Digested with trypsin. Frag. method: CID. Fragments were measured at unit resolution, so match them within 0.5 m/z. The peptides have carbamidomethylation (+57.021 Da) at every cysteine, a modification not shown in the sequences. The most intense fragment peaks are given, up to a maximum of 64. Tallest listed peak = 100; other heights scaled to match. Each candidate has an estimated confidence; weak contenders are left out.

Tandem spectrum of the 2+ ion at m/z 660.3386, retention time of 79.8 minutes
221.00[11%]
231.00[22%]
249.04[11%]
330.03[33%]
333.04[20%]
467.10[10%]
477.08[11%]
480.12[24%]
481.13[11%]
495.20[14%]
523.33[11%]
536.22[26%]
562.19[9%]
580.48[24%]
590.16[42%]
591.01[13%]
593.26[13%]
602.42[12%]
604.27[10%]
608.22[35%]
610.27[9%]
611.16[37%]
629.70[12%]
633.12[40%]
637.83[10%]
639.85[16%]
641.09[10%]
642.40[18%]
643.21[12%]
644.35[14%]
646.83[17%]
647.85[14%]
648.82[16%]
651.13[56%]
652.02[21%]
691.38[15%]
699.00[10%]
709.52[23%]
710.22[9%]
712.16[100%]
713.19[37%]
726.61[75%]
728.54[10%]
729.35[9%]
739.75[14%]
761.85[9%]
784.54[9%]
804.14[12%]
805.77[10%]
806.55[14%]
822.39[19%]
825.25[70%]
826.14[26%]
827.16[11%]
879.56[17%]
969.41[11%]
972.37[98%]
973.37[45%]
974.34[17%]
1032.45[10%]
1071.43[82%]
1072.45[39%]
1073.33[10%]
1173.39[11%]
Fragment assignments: 221.00: a2, 231.00: b2-H2O, 249.04: b2, 330.03: b3-H2O, 333.04: y3, 467.10: a4, 477.08: b4-H2O, 480.12: y4, 495.20: b4, 536.22: y9 2+, 590.16: b5-H2O, 591.01: b5-H2O isotope, 608.22: b5, 611.16: y5, 651.13: prec-H2O 2+, 712.16: y6, 713.19: y6 isotope, 822.39: b7-H2O, 825.25: y7, 826.14: y7 isotope, 969.41: b8-H2O, 972.37: y8, 973.37: y8 isotope, 1071.43: y9, 1072.45: y9 isotope, 1173.39: b10
Interpretation: FTVFLTMFGEK
Probability correct: 0.99
PTMs: none | Formula: C64H94N12O16S | Explained intensity: 61% | Residues whose order the peaks leave open: F1-T2, G9-E10